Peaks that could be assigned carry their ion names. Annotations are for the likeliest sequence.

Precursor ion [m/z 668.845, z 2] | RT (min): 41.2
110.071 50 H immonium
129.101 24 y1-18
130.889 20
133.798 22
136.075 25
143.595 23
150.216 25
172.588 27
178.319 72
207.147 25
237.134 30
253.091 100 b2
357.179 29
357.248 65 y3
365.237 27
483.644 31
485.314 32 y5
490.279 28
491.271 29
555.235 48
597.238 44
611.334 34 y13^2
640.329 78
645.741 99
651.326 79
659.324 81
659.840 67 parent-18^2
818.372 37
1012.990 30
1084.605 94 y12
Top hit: DHGEGGSIVGAPLK
Est. probability: 0.90
Lower-ranked matches: none in contention
Measured neutral mass: 1335.675 Da
Order taken from the database: G3-V9, G10-A11, P12-K14

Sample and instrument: Species listed for the study: Yarrowia lipolytica and Rhodotorula toruloides. Sample details: strain: IFO0880; material: cells; method: label-free data-dependent acquisition, Orbitrap Fusion Lumos. The protease here was trypsin. Fragmentation method: HCD.